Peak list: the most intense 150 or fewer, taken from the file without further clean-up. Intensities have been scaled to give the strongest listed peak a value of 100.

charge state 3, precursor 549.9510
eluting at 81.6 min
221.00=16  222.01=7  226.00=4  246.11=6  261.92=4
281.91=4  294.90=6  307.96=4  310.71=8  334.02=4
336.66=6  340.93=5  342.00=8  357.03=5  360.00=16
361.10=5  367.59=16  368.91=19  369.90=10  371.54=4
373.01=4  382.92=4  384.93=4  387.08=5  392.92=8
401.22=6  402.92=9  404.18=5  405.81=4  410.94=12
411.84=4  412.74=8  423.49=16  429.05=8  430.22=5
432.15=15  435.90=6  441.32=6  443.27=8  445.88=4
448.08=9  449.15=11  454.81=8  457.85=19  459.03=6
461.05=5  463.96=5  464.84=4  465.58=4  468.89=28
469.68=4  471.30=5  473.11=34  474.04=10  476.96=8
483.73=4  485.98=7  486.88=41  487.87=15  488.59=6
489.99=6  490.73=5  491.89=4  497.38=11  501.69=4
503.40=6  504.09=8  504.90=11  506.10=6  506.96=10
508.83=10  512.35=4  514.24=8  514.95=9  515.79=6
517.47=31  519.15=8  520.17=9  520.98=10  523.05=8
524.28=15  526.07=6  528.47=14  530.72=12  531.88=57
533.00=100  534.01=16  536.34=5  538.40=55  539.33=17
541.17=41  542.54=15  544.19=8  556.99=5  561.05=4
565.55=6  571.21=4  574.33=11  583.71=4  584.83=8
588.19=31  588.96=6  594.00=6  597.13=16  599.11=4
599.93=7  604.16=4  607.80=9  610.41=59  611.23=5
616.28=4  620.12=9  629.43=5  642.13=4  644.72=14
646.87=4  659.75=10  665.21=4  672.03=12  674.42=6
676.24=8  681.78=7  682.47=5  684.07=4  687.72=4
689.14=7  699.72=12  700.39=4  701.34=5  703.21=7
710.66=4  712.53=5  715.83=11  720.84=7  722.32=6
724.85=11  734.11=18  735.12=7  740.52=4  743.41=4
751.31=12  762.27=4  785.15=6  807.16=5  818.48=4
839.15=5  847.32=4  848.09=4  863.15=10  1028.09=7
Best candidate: ELGEWGIENFLNVK
Confidence: almost certain, 99%
Formula: C76H114N18O23 | Matched intensity: 24% | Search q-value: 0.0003 | Precursor neutral mass: 1646.831 Da
Interpreted peaks: 246.11 y2+ | 310.71 y5++ | 360.00 y3+ | 361.10 y3+ M+1 | 367.59 y6++ | 410.94 b4-H2O+ | 411.84 b4-H2O+ M+1 | 429.05 b4+ | 432.15 y7++ | 457.85 b8++ | 473.11 y4+ | 474.04 y4+ M+1 | 517.47 y9++ | 588.19 b10++ | 597.13 b5-H2O+ | 610.41 y10++ | 620.12 y5+ | 644.72 b11++ | 672.03 b6+ | 734.11 y6+ | 735.12 y6+ M+1 | 785.15 b7+ | 863.15 y7+

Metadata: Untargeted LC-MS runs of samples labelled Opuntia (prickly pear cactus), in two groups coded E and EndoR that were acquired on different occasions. Digestion was done with trypsin. Fragmentation: CID. Fragment m/z values are accurate only to about 0.5.